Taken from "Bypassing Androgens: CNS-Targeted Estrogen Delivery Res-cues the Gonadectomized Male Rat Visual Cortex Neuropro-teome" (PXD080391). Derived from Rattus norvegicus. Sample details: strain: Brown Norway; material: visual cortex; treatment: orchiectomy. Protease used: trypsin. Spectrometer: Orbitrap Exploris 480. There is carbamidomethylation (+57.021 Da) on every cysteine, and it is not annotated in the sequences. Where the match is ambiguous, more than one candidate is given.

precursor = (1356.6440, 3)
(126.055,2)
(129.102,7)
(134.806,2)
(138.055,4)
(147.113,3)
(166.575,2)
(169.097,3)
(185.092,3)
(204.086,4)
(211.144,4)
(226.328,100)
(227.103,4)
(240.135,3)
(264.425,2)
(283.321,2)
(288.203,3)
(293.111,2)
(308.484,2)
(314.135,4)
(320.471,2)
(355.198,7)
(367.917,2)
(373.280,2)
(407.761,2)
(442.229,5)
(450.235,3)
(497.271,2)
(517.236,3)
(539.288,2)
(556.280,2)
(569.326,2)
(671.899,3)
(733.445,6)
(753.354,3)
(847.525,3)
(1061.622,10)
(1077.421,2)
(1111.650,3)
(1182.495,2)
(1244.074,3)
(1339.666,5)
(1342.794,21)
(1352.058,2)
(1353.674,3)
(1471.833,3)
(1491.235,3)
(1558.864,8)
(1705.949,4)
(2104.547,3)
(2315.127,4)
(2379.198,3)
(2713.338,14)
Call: SPEKPPPSAAQQDEDDDDDDPLFSEPALSQISSSVLLK
Conf.: 90%
Mass error: +2.0 ppm | Intensity explained: 31% | Bonds covered: 12 of 37 | Taxon: Rattus norvegicus | Measured neutral mass: 4066.910 Da | Order not shown by the fragments: S1-P2, P6-L22, P26-L28, S29-I31, S32-V35
What each peak is:
m/z 129.102: y1-H2O
m/z 147.113: y1
m/z 185.092: b2
m/z 314.135: b3
m/z 355.198: internal PEK
m/z 373.280: y3
m/z 442.229: b4
m/z 450.235: internal PPPSA
m/z 497.271: internal PALSQ
m/z 539.288: b5
m/z 671.899: y13(2+)
m/z 733.445: y7
m/z 1061.622: y10
m/z 1342.794: y13
m/z 1471.833: y14
m/z 1558.864: y15
m/z 1705.949: y16